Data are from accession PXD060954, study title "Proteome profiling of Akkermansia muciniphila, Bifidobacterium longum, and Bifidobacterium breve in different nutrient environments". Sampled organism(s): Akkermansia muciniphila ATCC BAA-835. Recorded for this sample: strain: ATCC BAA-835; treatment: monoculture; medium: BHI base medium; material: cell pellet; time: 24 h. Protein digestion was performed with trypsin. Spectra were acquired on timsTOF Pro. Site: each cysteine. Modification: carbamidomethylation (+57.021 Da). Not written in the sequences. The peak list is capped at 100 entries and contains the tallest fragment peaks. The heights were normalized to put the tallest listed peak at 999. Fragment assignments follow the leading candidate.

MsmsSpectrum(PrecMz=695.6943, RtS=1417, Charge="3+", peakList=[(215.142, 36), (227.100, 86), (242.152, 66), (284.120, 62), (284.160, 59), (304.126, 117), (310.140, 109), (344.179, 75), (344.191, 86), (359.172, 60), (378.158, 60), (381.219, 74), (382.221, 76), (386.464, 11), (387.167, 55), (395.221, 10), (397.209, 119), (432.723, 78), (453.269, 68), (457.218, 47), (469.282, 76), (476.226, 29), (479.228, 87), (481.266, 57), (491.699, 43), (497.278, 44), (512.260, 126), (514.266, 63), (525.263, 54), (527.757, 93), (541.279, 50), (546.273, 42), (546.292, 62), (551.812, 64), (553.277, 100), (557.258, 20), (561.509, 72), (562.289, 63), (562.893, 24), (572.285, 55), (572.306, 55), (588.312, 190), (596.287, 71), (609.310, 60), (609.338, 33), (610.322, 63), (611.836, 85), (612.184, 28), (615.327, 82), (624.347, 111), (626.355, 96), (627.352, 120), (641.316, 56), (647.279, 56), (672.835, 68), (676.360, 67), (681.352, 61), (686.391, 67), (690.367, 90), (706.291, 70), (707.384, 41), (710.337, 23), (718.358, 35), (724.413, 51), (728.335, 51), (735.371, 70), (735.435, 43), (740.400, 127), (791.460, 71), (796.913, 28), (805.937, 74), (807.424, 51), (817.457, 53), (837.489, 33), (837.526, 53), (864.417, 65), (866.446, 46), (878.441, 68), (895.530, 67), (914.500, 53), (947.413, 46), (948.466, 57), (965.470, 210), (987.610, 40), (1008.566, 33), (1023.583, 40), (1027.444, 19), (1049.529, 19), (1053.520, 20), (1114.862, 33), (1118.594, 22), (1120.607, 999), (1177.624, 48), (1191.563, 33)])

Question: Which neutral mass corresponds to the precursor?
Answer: In daltons, 2084.061, from (m/z − 1.00728) × 3.

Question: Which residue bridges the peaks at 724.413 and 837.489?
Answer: The difference is 113.076, which corresponds to leucine or isoleucine (L/I), residue mass 113.084.

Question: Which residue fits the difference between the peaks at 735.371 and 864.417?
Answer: The two peaks differ by 129.046; this matches glutamate (E), residue mass 129.043.

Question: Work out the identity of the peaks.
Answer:
- 381.22: y3
- 512.26: y4
- 724.41: y6
- 837.49: y7
- 1023.58: y9
- 1120.61: y10
- 805.94: y14(2+)
- 610.32: y16(3+)
- 588.31: b5
- 735.37: b6
- 864.42: b7
- 965.47: b8
- 1191.56: b10
- 707.38: y6-NH3
- 551.81: y10-H2O(2+)
- 740.40: y13-H2O(2+)
- 796.91: y14-H2O(2+)
- 387.17: b3-NH3
- 457.22: b4-H2O
- 718.36: b6-NH3
- 284.12: internal-PEG

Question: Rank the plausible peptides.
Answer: QQFALFETPEGLVLMHPK, probability 99%